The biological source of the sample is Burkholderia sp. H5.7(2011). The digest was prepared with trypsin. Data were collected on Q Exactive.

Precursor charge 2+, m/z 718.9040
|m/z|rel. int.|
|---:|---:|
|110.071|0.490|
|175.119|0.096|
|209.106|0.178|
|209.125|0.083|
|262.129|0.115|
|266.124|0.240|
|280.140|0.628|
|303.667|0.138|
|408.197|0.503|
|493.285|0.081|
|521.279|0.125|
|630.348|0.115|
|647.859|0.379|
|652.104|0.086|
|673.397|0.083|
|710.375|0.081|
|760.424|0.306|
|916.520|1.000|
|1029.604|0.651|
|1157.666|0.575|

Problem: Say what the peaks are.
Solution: 916.52 [y9+], 1029.60 [y10+], 280.14 [b3+], 1157.67 [y11+], 408.20 [b4+], 110.07 [immonium H], 647.86 [y12++], 760.42 [y7+], 266.12 [HQ internal], 521.28 [b5+], 262.13 [b3-H2O+], 175.12 [y1+], 673.40 [y6+], 710.38 [precursor-NH3++], 493.29 [a5+]

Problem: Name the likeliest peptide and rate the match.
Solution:
1) AAHQLGVSNALVTR | 99%